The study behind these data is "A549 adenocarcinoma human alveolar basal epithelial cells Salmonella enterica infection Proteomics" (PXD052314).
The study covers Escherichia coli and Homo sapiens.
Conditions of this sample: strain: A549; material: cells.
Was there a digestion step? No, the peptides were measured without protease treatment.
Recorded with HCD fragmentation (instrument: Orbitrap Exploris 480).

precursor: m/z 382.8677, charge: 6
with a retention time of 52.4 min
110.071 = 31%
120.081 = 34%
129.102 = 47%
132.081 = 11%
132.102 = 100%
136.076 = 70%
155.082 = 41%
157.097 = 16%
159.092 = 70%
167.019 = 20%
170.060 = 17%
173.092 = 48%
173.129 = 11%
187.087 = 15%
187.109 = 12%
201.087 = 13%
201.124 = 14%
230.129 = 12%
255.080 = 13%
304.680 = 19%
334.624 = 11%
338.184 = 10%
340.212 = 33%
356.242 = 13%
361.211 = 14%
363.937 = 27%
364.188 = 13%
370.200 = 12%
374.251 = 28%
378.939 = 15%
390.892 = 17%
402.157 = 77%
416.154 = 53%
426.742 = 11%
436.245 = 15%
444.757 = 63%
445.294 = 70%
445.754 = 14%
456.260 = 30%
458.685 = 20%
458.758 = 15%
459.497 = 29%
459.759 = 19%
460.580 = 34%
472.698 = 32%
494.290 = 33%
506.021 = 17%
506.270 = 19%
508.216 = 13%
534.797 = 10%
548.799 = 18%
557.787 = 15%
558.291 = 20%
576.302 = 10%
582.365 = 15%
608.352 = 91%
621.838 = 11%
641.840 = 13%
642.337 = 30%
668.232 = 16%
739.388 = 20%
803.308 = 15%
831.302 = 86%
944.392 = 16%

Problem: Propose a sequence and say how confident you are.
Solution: AEAWARLDHKFDLMYAKRA [99%]

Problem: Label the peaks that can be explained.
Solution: 374.251: y3+, 608.352: y5+, 304.680: y5++, 739.388: y6+, 370.200: y6++, 426.742: y7++, 557.787: y9++, 621.838: y10++, 460.580: y11+++, 201.087: b2+, 356.242: y3-H2O+, 173.092: a2+, 456.260: ARLD internal, 110.071: H immonium, 120.081: F immonium, 136.076: Y immonium, 159.092: W immonium, 558.291: y9++ isotope

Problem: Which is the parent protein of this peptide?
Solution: Tubulin alpha-1A chain (TUBA1A, Q71U36, Homo sapiens), residues 385 to 403; number of other genes with the same peptide: 5.

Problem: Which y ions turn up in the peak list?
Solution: y3, y5, y6, y7, y9, y10 and y11.

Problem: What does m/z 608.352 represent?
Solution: The m/z 608.352 peak is y5+, meaning the last 5 residues (YAKRA), charge 1+.